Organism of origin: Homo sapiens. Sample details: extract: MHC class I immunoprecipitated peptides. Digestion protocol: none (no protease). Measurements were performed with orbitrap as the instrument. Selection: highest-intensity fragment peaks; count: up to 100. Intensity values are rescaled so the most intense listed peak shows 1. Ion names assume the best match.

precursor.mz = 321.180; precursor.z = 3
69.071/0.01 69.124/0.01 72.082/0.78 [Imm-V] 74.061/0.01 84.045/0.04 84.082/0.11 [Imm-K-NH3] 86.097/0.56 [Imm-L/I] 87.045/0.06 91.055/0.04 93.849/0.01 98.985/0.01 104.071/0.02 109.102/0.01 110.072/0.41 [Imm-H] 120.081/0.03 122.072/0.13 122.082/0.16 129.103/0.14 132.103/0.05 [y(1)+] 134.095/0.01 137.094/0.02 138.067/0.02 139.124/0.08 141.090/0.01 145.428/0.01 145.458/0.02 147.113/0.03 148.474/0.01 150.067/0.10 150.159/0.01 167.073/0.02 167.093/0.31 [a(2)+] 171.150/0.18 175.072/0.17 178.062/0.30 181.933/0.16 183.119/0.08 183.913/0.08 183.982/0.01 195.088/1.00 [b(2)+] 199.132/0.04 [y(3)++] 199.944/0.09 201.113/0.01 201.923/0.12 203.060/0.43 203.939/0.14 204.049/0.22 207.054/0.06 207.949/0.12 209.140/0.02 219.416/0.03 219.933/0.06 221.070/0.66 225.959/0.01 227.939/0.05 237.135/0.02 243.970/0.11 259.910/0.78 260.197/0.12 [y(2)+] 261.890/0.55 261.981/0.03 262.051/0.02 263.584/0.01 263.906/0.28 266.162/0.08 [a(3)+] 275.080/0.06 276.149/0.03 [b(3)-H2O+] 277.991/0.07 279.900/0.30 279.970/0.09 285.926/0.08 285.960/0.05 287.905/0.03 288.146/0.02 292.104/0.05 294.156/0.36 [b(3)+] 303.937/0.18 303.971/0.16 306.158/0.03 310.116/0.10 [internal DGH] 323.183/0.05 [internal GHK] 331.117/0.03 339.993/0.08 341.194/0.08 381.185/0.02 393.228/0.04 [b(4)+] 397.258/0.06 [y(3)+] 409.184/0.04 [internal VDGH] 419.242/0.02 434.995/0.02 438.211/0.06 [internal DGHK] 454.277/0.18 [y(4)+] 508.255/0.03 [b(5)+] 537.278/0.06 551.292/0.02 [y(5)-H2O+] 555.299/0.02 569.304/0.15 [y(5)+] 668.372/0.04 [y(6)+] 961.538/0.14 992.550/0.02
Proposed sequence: GHVVDGHKL [confident]
Modifications: none
Formula: C42H68N14O12
Calculated mass: 960.5141 Da
Explained intensity: 38%
Organism: Homo sapiens
Observed mass: 960.518 Da
Residues the ladder does not order: G1-H2